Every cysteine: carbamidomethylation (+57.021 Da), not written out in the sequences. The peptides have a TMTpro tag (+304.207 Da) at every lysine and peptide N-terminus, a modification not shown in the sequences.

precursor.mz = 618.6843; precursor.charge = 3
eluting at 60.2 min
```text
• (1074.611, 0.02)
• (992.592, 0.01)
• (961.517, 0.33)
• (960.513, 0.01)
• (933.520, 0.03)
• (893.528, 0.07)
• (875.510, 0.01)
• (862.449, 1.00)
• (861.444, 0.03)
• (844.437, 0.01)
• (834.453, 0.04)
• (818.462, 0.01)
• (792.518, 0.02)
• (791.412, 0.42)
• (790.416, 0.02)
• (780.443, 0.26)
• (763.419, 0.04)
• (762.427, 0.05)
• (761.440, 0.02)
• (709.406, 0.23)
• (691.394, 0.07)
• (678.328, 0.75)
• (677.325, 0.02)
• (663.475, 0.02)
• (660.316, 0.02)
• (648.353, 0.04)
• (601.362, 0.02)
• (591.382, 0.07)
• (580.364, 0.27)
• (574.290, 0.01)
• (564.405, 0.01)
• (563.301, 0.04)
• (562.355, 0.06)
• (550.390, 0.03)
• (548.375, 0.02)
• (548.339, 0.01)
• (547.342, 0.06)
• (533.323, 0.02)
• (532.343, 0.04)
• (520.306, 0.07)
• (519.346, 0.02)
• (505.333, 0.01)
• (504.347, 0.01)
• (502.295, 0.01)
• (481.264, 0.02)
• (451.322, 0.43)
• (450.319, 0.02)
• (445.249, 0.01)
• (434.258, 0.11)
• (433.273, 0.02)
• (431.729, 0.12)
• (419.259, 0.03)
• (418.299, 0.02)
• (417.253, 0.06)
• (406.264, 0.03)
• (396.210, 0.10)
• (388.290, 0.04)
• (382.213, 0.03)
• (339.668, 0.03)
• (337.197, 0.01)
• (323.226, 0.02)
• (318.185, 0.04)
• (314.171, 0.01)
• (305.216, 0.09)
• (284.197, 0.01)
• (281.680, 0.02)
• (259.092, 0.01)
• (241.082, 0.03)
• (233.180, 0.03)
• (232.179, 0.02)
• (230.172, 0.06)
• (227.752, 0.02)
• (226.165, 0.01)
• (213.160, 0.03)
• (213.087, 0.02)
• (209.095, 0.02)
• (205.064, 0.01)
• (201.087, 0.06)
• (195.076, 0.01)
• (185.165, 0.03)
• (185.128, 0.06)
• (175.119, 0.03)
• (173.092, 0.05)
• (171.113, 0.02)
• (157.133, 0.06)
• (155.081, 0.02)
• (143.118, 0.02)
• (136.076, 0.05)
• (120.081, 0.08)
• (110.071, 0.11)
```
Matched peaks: 451.32 y(1); 226.17 y(1)^2; 580.36 y(2); 709.41 y(3); 780.44 y(4); 893.53 y(5); 992.59 y(6); 434.26 b(1); 563.30 b(2); 678.33 b(3); 791.41 b(4); 862.45 b(5); 961.52 b(6); 1074.61 b(7); 562.36 y(2)-H2O; 281.68 y(2)-H2O^2; 691.39 y(3)-H2O; 762.43 y(4)-H2O; 763.42 y(4)-NH3; 382.21 y(4)-NH3^2; 875.51 y(5)-H2O; 660.32 b(3)-H2O; 844.44 b(5)-H2O; 406.26 a(1); 834.45 a(5); 933.52 a(6); 143.12 internal AV-CO; 157.13 internal IA-CO; 171.11 internal AV; 173.09 internal AE-CO; 185.13 internal IA; 185.17 internal VL-CO; 201.09 internal AE; 213.16 internal VL; 241.08 internal EE-H2O; 259.09 internal EE; 284.20 internal IAV; 314.17 internal LAE; 305.22 intact tag
Interpretation: EEDIAVLAEEK (0.99)
Modified residues: only the fixed ones | Chemical formula: C69[13C]14H138N14[15N]4O28 | Calculated mass: 1853.0279 Da | Error: +1.7 ppm | Species: Homo sapiens | Stretches of unproven order: none

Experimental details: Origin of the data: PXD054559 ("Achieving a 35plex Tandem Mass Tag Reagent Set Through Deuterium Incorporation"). This sample is of Homo sapiens origin. Experimental condition: material: cells. The enzyme used for digestion was trypsin. Which fragmentation method? HCD.